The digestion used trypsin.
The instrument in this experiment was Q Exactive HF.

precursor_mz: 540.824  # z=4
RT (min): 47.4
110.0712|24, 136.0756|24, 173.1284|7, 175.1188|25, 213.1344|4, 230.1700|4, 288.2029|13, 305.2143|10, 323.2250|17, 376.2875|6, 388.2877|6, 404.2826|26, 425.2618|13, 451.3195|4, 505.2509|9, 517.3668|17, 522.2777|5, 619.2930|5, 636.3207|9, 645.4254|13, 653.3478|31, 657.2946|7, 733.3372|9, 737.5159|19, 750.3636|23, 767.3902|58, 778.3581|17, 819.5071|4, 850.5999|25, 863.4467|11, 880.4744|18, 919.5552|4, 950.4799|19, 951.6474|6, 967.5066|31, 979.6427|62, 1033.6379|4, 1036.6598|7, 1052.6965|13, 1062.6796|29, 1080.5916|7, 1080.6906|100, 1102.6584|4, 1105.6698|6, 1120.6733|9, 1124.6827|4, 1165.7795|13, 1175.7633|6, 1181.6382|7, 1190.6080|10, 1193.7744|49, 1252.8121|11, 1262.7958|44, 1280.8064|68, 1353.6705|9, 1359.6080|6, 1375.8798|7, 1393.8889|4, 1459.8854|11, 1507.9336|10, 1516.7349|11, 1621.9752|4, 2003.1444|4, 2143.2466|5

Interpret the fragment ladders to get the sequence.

Precursor record: m/z 540.824 | charge 4+ | neutral mass 2159.267 Da.

We read the y series from the C-terminus, starting from water plus a proton (19.018):
y1 175.1188: +156.1010 = R
y2 288.2029: +113.0841 = L/I
y3 425.2618: +137.0589 = H
y5 653.3478: +228.0860 = maybe M + P, or N + N; order not shown
y6 767.3902: +114.0424 = N
y7 880.4744: +113.0842 = L/I
y8 967.5066: +87.0322 = S
y9 1080.5916: +113.0850 = L/I
y10 1181.6382: +101.0466 = T
Taking the last y ion from MH+ leaves 978.64 = a gap (residues unknown)

Here is the b series, read from the N-terminus and starting from a proton (1.007):
b1 737.5159: +736.5086 = K(+304.21) with the terminal +304.21
b2 850.5999: +113.0840 = L/I
b3 979.6427: +129.0428 = E
b4 1080.6906: +101.0479 = T
b5 1193.7744: +113.0838 = L/I
b6 1280.8064: +87.0320 = S
b7 1393.8889: +113.0825 = L/I
b8 1507.9336: +114.0447 = N
b9 1621.9752: +114.0416 = N

Given the precursor mass, the b ion at 1621.9752 and the y ion at 425.2618 break bonds that are 114.04 apart: N

Matched to (+304.21)-K(+304.21)LETLSLNNNHLR, 2159.267 Da calc. The ladders do not distinguish L from I.

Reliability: firm, 99%
Identified fragments: 110.07 = Imm-H, 175.12 = y1, 213.13 = y3^2, 288.20 = y2, 305.21 = tag ion, 425.26 = y3, 522.28 = y4-17, 636.32 = y5-17, 653.35 = y5, 737.52 = b1, 750.36 = y6-17, 767.39 = y6, 850.60 = b2, 863.45 = y7-17, 880.47 = y7, 950.48 = y8-17, 951.65 = a3, 967.51 = y8, 979.64 = b3, 1052.70 = a4, 1062.68 = b4-18, 1080.59 = y9, 1080.69 = b4, 1165.78 = a5, 1175.76 = b5-18, 1181.64 = y10, 1193.77 = b5, 1252.81 = a6, 1262.80 = b6-18, 1280.81 = b6, 1375.88 = b7-18, 1393.89 = b7, 1507.93 = b8, 1621.98 = b9